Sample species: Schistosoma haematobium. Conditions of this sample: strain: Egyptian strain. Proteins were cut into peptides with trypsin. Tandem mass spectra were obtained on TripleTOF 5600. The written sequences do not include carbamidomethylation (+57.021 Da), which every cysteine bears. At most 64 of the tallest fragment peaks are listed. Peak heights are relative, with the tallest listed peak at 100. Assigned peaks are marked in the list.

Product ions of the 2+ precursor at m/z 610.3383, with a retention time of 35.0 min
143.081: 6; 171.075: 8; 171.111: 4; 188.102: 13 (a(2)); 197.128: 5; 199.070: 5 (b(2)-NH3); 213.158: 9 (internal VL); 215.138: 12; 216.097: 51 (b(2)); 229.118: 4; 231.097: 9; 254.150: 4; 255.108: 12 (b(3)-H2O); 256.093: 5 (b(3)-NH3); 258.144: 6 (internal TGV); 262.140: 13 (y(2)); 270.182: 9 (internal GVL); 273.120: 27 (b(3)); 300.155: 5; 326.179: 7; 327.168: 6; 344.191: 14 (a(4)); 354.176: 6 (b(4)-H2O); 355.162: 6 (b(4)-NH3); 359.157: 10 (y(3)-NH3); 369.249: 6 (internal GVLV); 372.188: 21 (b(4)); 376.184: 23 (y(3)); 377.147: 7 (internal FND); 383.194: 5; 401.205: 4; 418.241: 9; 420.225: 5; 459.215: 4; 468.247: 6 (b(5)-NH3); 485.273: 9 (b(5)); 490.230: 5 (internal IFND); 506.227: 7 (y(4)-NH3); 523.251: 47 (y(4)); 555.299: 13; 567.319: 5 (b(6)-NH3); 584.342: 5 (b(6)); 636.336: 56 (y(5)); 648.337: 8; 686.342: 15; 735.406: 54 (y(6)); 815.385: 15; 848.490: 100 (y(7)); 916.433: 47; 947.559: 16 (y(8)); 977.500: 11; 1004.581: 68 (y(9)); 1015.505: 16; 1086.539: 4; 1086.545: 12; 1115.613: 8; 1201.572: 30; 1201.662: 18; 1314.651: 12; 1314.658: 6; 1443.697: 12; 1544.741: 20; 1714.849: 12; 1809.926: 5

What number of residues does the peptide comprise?
Length: 11 residues.

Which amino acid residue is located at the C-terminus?
K, lysine.

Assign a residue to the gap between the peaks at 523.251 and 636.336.
The gap is 113.085, which matches leucine or isoleucine (L/I), residue mass 113.084.

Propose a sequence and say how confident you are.
1. NTGVLVIFNDK, probability 99%
Probable second peptide in the scan: LGLTELDAVTEMHSGVR (3+, m/z 609.98): b(2) 171.11, y(4) 418.24, y(5) 555.30, y(6) 686.34, y(7) 815.39, y(8) 916.43, y(9) 1015.51, y(10) 1086.54, y(11) 1201.57, y(12) 1314.65, y(13) 1443.70, y(14) 1544.74, y(16) 1714.85